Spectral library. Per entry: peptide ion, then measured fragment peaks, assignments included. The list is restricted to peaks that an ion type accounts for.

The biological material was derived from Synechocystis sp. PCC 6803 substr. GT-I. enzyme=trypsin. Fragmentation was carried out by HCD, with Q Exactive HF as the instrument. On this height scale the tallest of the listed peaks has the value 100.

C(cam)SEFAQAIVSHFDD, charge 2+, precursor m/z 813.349
120.08 / 100 <immonium F>
200.10 / 9 <AQ internal>
219.11 / 8 <FA internal>
225.10 / 18 <SH internal>
249.07 / 7 <y2>
263.10 / 6 <FD internal>
271.14 / 6 <AQA internal>
277.12 / 6 <EF internal>
285.13 / 7 <HF internal>
306.16 / 6 <VSH-H2O internal>
324.17 / 14 <VSH internal>
347.17 / 8 <FAQ internal>
372.17 / 10 <SHF internal>
396.14 / 5 <y3>
471.24 / 9 <VSHF internal>
487.19 / 7 <SHFD internal>
507.24 / 6 <y9-H2O²⁺>
533.20 / 28 <y4>
595.22 / 5 <b5>
602.22 / 4 <y5-H2O>
620.23 / 51 <y5>
701.29 / 5 <y6-H2O>
706.25 / 14 <b6-NH3>
719.30 / 60 <y6>
777.29 / 62 <b7-NH3>
832.38 / 32 <y7>
885.41 / 5 <y8-H2O>
890.37 / 6 <b8-NH3>
903.42 / 50 <y8>
1013.47 / 8 <y9-H2O>
1014.45 / 19 <y9-NH3>
1031.48 / 19 <y9>
1102.52 / 23 <y10>
1249.59 / 5 <y11>
Confidence: confident, 99%

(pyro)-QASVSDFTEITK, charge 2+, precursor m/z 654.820
120.08 / 10 <immonium F>
129.10 / 6 <y1-H2O>
130.09 / 6 <y1-NH3>
147.11 / 14 <y1>
155.08 / 4 <a2>
159.11 / 42 <SV-CO internal>
169.10 / 3 <SV-H2O internal>
183.08 / 5 <b2>
187.11 / 13 <SV internal>
203.07 / 2 <SD internal>
213.09 / 13 <TE-H2O internal>
215.14 / 2 <IT internal>
230.15 / 4 <y2-H2O>
231.10 / 5 <TE internal>
242.11 / 2 <a3>
248.16 / 30 <y2>
252.10 / 6 <b3-H2O>
256.13 / 4 <SVS-H2O internal>
270.11 / 12 <b3>
274.14 / 5 <SVS internal>
302.13 / 2 <VSD internal>
326.17 / 2 <TEI-H2O internal>
341.18 / 34 <a4>
344.18 / 38 <TEI internal>
350.13 / 2 <SDF internal>
351.17 / 19 <b4-H2O>
360.15 / 2 <FTE-H2O internal>
361.24 / 17 <y3>
369.18 / 19 <b4>
378.17 / 3 <FTE internal>
438.20 / 5 <b5-H2O>
451.18 / 3 <SDFT internal>
456.21 / 13 <b5>
472.28 / 3 <y4-H2O>
490.29 / 11 <y4>
493.19 / 4 <DFTE internal>
553.23 / 3 <b6-H2O>
571.24 / 4 <b6>
591.34 / 18 <y5>
738.40 / 27 <y6>
853.43 / 32 <y7>
922.45 / 8 <y8-H2O>
940.46 / 100 <y8>
1039.53 / 2 <y9>
Confidence: confident, 99%

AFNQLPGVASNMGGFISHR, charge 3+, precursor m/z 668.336
155.08 / 12 <PG internal>
175.12 / 8 <y1>
191.12 / 25 <a2>
219.11 / 12 <b2>
243.11 / 32 <NQ internal>
254.15 / 13 <PGV internal>
262.12 / 5 <FN internal>
312.18 / 4 <y2>
325.19 / 8 <PGVA internal>
333.16 / 7 <b3>
350.18 / 10 <y6-NH3²⁺>
356.19 / 10 <NQL internal>
390.18 / 4 <FNQ internal>
399.21 / 13 <y3>
412.22 / 3 <PGVAS internal>
444.19 / 4 <b4-NH3>
461.21 / 13 <b4>
512.29 / 7 <y4>
526.26 / 3 <PGVASN internal>
546.30 / 3 <a5>
557.27 / 4 <b5-NH3>
574.30 / 9 <b5>
588.78 / 5 <y11²⁺>
638.32 / 3 <y12²⁺>
659.36 / 3 <y5>
706.35 / 5 <y14-H2O²⁺>
706.84 / 12 <y14-NH3²⁺>
715.35 / 100 <y14²⁺>
763.39 / 3 <y15-NH3²⁺>
771.90 / 15 <y15²⁺>
773.41 / 35 <y7>
904.45 / 13 <y8>
1018.49 / 10 <y9>
1105.52 / 20 <y10>
1176.56 / 20 <y11>
1332.65 / 4 <y13>
1429.70 / 13 <y14>
Confidence: confident, 99%

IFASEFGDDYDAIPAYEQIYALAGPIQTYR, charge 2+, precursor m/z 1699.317
261.16 / 1 <b2>
338.18 / 1 <y2>
435.15 / 1 <FGDD internal>
435.19 / 2 <FASE internal>
439.23 / 2 <y3>
530.26 / 1 <b5-H2O>
548.27 / 2 <b5>
567.29 / 3 <y4>
589.26 / 2 <PAYEQ internal>
677.33 / 1 <b6-H2O>
695.34 / 1 <b6>
702.35 / 3 <PAYEQI internal>
777.42 / 7 <y6>
834.45 / 23 <y7>
867.39 / 2 <b8>
905.48 / 19 <y8>
982.42 / 2 <b9>
1018.57 / 10 <y9>
1089.60 / 9 <y10>
1127.47 / 1 <b10-H2O>
1145.48 / 2 <b10>
1242.49 / 2 <b11-H2O>
1252.67 / 13 <y11>
1260.50 / 4 <b11>
1313.53 / 5 <b12-H2O>
1331.54 / 7 <b12>
1365.75 / 4 <y12>
1426.61 / 3 <b13-H2O>
1444.63 / 4 <b13>
1493.81 / 5 <y13>
1622.85 / 6 <y14>
1785.92 / 5 <y15>
1856.96 / 2 <y16>
1936.00 / 1 <y17-H2O>
1936.99 / 3 <y17-NH3>
1954.01 / 100 <y17>
2067.09 / 7 <y18>
2138.13 / 5 <y19>
2253.16 / 4 <y20>
2416.22 / 2 <y21>
2531.25 / 1 <y22>
2703.30 / 2 <y24>
Confidence: confident, 99%